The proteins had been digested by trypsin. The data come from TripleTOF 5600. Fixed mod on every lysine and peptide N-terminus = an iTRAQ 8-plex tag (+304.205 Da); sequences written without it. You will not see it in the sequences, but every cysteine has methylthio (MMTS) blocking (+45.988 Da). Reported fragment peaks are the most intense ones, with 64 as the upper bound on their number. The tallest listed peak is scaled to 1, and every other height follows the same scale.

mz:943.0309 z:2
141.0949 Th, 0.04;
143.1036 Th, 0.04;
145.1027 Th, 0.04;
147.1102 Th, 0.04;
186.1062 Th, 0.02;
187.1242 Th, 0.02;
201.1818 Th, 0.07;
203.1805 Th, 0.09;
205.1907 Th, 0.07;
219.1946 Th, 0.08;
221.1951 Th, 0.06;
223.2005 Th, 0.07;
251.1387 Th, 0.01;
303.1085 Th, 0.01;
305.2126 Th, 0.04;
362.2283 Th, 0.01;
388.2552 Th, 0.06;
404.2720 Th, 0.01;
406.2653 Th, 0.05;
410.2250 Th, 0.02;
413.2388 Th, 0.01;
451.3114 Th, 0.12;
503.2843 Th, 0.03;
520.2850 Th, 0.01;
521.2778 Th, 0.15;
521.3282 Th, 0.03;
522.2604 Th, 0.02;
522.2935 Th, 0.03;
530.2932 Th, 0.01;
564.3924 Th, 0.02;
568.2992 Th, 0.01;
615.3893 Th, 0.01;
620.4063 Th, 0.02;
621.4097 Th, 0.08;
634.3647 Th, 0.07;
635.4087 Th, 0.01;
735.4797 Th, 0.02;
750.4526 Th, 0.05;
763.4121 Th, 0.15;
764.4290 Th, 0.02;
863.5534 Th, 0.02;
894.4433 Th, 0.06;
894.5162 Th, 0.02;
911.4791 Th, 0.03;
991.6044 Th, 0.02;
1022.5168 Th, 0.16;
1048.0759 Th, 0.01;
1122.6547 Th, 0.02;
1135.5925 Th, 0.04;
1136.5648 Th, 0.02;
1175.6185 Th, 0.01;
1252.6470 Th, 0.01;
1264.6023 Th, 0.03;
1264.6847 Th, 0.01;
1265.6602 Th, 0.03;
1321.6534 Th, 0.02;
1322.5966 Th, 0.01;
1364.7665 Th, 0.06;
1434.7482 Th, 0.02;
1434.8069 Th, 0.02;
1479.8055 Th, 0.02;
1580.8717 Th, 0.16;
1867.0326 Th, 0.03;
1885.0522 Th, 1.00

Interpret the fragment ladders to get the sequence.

The precursor has m/z 943.0309 and charge 2+, which gives a neutral mass of 1884.047 Da.

y series read C-terminus first; origin at water plus a proton (19.018):
y1 451.3114: +432.2936 = K(+304.21)
y2 564.3924: +113.0810 = L/I
y? 750.4526: +186.0602 = a gap (could be W, or A + D, or E + G, in either order)
y? 863.5534: +113.1008 = L/I
y? 991.6044: +128.0510 = Q
y? 1122.6547: +131.0503 = M
y? 1364.7665: +242.1118 = a gap (could be E + L/I, or N + Q, in either order)
y? 1479.8055: +115.0390 = D
From the final y ion to the full peptide (MH+): 405.25 = T with the terminal +304.21

b series, read from the N-terminus, starting from a proton (1.007):
b1 406.2653: +405.2580 = T with the terminal +304.21
b2 521.2778: +115.0125 = D
b3 634.3647: +113.0869 = L/I
b4 763.4121: +129.0474 = E
b5 894.4433: +131.0312 = M
b6 1022.5168: +128.0735 = Q
b7 1135.5925: +113.0757 = L/I
b? 1321.6534: +186.0609 = a gap (could be W, or A + D, or E + G, in either order)
b? 1434.7482: +113.0948 = L/I
Remaining mass between the last b ion and MH+ - H2O: 432.30 = K(+304.21)

From these steps alone: TDLEMQL[186.0609 Da]LK. L stands for leucine or isoleucine, which have the same mass.

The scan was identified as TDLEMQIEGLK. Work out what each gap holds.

186.0609: EG, 186.064 by calculation
The whole peptide comes to 1884.049 Da, against 1884.047 measured.

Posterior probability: 99%
Fragment annotation:
mz,ion
451.3114,y1+ +K
564.3924,y2+ +L
750.4526,y4+ +EG
863.5534,y5+ +I
991.6044,y6+ +Q
1122.6547,y7+ +M
1364.7665,y9+ +LE
1479.8055,y10+ +D
406.2653,b1+ +T
521.2778,b2+ +D
634.3647,b3+ +L
763.4121,b4+ +E
894.4433,b5+ +M
1022.5168,b6+ +Q
1135.5925,b7+ +I
1321.6534,b9+ +EG
1434.7482,b10+ +L
503.2843,b2-H2O+
1885.0522,prec+
413.2388,internal IEGL
305.2126,intact tag